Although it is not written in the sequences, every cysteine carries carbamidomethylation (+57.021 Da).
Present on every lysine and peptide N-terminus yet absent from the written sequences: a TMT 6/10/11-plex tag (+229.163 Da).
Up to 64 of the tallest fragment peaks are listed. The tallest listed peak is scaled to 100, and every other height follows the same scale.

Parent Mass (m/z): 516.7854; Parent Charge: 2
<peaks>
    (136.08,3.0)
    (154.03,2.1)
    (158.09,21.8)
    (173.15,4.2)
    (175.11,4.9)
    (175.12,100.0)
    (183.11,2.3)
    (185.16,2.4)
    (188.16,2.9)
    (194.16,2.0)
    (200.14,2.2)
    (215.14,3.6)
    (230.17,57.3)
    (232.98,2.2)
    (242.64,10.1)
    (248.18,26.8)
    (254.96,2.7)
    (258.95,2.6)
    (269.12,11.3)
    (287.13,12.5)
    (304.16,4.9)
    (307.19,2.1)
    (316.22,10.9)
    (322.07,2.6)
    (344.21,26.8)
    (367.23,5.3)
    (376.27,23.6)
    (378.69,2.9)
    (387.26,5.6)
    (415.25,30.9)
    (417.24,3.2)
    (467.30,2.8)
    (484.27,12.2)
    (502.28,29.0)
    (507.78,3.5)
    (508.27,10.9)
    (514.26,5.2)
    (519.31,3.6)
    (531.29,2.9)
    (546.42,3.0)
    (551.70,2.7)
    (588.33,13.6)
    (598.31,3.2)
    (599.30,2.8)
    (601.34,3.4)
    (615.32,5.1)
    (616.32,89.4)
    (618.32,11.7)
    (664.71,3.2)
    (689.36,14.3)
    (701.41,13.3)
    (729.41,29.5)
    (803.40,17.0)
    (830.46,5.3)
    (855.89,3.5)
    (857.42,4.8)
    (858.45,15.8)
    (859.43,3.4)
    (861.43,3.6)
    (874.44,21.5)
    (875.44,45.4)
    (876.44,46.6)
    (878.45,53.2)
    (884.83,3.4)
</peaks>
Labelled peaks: y(1) (175.12), y(2) (304.16), y(3) (417.24), y(4) (531.29), y(5) (618.32), y(6) (689.36), b(1) (344.21), b(2) (415.25), b(3) (502.28), b(4) (616.32), b(5) (729.41), b(6) (858.45), y(1)-NH3 (158.09), y(2)-NH3 (287.13), y(4)-NH3 (514.26), b(3)-H2O (484.27), b(4)-H2O (598.31), b(4)-NH3 (599.30), a(1) (316.22), a(2) (387.26), a(4) (588.33), a(5) (701.41), a(6) (830.46), prec-H2O^2 (507.78), prec-NH3^2 (508.27), whole tag (230.17)
Sequences that fit: {"NASNLER": 0.99}
Chemical formula: C39[13C]4H74N13[15N]O15; Error: -0.0 ppm; Backbone bonds with an ion: 6 of 6; Protein: Leucine zipper protein 1 (LUZP1, Q86V48); Position in protein: 231-237; Stretches of unproven order: none

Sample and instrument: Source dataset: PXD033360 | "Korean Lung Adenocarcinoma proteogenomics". The sample was prepared from Homo sapiens. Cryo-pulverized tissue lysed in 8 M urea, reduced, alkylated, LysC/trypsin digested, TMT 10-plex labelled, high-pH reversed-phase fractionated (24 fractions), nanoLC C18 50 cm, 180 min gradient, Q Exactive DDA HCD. Conditions of this sample: material: lung tissue; clinical group: never-smoker lung adenocarcinoma without EGFR or ALK alteration; extract: tryptic peptides, high-pH reversed-phase fraction, global proteome; fraction: 17. The protease here was trypsin. Instrument and fragmentation method: Q Exactive, HCD.